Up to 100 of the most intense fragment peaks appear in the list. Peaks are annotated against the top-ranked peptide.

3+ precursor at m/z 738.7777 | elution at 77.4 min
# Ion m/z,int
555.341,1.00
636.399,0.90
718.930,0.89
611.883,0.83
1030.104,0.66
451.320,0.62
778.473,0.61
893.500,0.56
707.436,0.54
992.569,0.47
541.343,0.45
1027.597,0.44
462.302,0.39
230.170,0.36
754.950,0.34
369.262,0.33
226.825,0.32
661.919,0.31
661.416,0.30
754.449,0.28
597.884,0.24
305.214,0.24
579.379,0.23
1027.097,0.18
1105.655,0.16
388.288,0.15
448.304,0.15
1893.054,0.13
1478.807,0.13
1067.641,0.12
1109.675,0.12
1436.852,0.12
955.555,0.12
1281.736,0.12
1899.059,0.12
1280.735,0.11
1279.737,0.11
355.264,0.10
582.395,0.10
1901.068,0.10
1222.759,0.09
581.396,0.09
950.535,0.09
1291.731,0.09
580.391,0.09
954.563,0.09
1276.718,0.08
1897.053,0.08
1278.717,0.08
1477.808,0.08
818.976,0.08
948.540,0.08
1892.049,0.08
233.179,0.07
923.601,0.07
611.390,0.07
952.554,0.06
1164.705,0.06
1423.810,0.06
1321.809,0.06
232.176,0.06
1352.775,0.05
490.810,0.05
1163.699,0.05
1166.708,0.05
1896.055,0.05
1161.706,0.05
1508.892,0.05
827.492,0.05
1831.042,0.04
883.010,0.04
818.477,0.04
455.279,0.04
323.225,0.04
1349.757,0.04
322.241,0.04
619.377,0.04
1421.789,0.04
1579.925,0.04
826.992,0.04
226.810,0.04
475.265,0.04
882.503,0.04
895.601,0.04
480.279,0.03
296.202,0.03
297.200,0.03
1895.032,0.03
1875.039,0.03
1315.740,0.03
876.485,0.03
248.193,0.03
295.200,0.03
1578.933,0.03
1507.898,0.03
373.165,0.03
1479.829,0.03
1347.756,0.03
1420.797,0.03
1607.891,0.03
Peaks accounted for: 451.320 y1, 579.379 y2, 636.399 y3, 707.436 y4, 778.473 y5, 893.500 y6, 992.569 y7, 1105.655 y8, 1291.731 y9, 1477.808 y10, 369.262 b1(2+), 923.601 b2, 462.302 b2(2+), 1109.675 b3, 555.341 b3(2+), 1222.759 b4, 611.883 b4(2+), 661.416 b5(2+), 1436.852 b6, 718.930 b6(2+), 1507.898 b7, 754.449 b7(2+), 1578.933 b8, 818.477 b9(2+), 882.503 b10(2+), 619.377 y3-17, 895.601 a2, 373.165 internal WW, 305.214 cleaved tag, 661.919 b5(2+) iso1, 754.950 b7(2+) iso1, 818.976 b9(2+) iso1, 883.010 b10(2+) iso1, 1478.807 y10 iso1, 1508.892 b7 iso1, 1579.925 b8 iso1
Peptide: [TMTpro]-K[TMTpro]WWIVDAAGQK[TMTpro] [secure, 99%]
PTMs: a TMTpro tag on the N-terminus, a TMTpro tag on K1 and a TMTpro tag on K11; Formula: C86[13C]21H167N19[15N]6O24; Theoretical neutral mass: 2213.3142 Da; Precursor error: -1.3 ppm; Bonds covered: 10 of 10; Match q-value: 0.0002; Organism: Bdellovibrio bacteriovorus; Neutral mass: 2213.311 Da; Residues whose order the peaks leave open: none

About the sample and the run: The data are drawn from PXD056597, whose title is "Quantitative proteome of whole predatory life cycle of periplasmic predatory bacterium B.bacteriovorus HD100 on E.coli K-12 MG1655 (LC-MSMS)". Derived from Bdellovibrio bacteriovorus HD100. The sample: strain: HD100 and K-12 MG1655; material: cell pellet; genotype: wild type; medium: Ca/HEPES buffer. Peptides were produced with trypsin as the protease. Data acquired on Orbitrap Fusion Lumos.